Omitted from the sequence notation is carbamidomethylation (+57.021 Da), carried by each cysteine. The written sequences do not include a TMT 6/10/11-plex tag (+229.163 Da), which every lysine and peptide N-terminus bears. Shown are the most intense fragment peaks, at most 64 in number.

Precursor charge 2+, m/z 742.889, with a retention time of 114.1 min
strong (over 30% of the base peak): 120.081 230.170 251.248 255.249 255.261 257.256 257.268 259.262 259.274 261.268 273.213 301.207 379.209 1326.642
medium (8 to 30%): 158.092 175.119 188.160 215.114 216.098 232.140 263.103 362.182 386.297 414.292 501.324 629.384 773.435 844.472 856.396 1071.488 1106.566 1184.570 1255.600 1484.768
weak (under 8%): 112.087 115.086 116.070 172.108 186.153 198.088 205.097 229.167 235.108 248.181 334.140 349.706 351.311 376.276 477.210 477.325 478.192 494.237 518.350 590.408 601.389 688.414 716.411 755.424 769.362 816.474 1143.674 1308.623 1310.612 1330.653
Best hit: AISQSGAFDFGR
How sure: 0.99
Molecular formula: C63[13C]4H102N17[15N]O20
Monoisotopic mass: 1483.7622 Da
Bonds covered: 11 of 11
Neutral mass: 1483.763 Da
Peak assignments: 112.087 [imm R-NH3] | 120.081 [imm F] | 158.092 [y1-NH3] | 175.119 [y1] | 198.088 [int(SGA-H2O)] | 215.114 [y2-NH3] | 216.098 [int(SGA)] | 230.170 [cleaved tag] | 232.140 [y2] | 273.213 [a1] | 301.207 [b1] | 334.140 [int(AFD)] | 362.182 [y3-NH3] | 379.209 [y3] | 386.297 [a2] | 414.292 [b2] | 477.210 [y4-NH3] | 494.237 [y4] | 501.324 [b3] | 601.389 [a4] | 629.384 [b4] | 716.411 [b5] | 755.424 [b6-H2O] | 769.362 [y7] | 773.435 [b6] | 816.474 [a7] | 844.472 [b7] | 856.396 [y8] | 1071.488 [y10] | 1106.566 [b9] | 1184.570 [y11] | 1484.768 [prec]

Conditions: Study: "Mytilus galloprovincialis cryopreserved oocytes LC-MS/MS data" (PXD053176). Organism of origin: Mytilus galloprovincialis. Conditions of this sample: material: oocytes; multiplexed conditions: seawater control, DMSO 1.5 M, ethylene glycol 1.5 M, each cryoprotectant with flash freezing or monitored slow freezing; fraction: 6. Protein cleavage by trypsin. The data come from LTQ Orbitrap Elite.